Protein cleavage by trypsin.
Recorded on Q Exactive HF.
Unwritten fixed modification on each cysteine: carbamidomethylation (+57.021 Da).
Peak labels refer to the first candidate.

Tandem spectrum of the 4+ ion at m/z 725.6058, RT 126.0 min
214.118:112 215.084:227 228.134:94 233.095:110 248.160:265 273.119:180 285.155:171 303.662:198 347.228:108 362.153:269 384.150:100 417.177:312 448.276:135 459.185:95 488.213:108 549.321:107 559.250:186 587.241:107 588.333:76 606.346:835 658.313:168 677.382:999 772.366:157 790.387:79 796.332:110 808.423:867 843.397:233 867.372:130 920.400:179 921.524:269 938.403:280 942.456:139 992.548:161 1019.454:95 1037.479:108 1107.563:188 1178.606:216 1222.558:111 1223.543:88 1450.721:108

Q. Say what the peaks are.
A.
248.16,y2 +TK
347.23,y3 +V
448.28,y4 +T
549.32,y5 +T
606.35,y6 +G
677.38,y7 +A
808.42,y8 +M
992.55,y10 +AL
1107.56,y11 +D
1178.61,y12 +A
1450.72,y15 +SGQ
233.10,b2 +MT
796.33,b7
867.37,b8 +A
938.40,b9 +A
1037.48,b10 +V
1222.56,b12 +NA
588.33,y6-H2O
215.08,b2-H2O
362.15,b3-H2O
920.40,b9-H2O
214.12,internal VN
228.13,internal VQ
273.12,internal QSG
285.16,internal AVN
417.18,internal PGFD
488.21,internal PGFDA
559.25,internal PGFDAA

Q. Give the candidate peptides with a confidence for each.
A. MTFPGFDAAVNAVQSGQADALMAGTTVTK
How sure: 0.99

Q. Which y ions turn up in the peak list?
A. y2, y3, y4, y5, y6, y7, y8, y10, y11, y12 and y15.

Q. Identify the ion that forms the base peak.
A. m/z 677.382 corresponds to y7, i.e. the last 7 residues (AGTTVTK), charge 1+.

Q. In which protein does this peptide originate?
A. ABC transporter substrate-binding protein/permease (IGS65_004085, A0AAX1K5A2), residues 69 to 97.

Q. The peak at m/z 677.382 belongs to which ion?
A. m/z 677.382 is labelled y7, which refers to the last 7 residues (AGTTVTK), charge 1+.